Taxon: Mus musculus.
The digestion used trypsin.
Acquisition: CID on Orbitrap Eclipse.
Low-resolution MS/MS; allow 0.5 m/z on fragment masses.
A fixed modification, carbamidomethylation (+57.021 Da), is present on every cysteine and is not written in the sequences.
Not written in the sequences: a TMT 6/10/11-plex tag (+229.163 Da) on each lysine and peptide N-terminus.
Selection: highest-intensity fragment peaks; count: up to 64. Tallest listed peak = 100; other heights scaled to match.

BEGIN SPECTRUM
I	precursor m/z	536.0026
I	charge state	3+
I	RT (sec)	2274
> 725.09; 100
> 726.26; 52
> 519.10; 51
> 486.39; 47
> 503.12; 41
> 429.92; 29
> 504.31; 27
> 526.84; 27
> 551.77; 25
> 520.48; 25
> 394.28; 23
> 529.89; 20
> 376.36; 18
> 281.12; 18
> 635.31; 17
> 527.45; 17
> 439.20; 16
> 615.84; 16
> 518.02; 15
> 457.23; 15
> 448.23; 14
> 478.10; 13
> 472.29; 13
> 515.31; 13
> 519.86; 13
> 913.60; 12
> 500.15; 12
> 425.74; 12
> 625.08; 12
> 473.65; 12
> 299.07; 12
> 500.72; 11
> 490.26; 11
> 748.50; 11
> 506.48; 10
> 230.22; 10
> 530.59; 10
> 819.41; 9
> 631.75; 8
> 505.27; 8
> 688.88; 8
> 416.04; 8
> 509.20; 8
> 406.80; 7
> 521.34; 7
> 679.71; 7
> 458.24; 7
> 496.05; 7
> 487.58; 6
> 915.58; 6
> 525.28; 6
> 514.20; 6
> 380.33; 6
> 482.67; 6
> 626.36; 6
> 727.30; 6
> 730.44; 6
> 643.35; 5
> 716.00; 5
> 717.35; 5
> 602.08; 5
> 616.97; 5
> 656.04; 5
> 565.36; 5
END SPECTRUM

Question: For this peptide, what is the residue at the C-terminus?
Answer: Lysine, K.

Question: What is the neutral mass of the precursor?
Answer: 1604.986 Da, i.e. (m/z − 1.00728) × 3.

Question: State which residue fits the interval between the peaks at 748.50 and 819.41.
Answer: Peak-to-peak difference 70.91; matches alanine (A), residue mass 71.04.

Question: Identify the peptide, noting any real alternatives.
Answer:
  KAEALMQK	0.99

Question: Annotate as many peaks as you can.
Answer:
376.36 y1
394.28 b3^2
429.92 b4^2
486.39 b5^2 or y2-H2O
551.77 b6^2
615.84 b7^2
635.31 y3
748.50 y4
819.41 y5

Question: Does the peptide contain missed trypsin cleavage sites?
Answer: Cleavage did not occur after K1; the total is 1.

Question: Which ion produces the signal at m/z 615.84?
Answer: The ion observed at m/z 615.84 is b7^2. It represents the first 7 residues (KAEALMQ), charge 2+.

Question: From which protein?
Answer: Cholesin (Chlsn, Q9CXL3), residues 161 to 168.

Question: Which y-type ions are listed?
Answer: y1, y3, y4 and y5.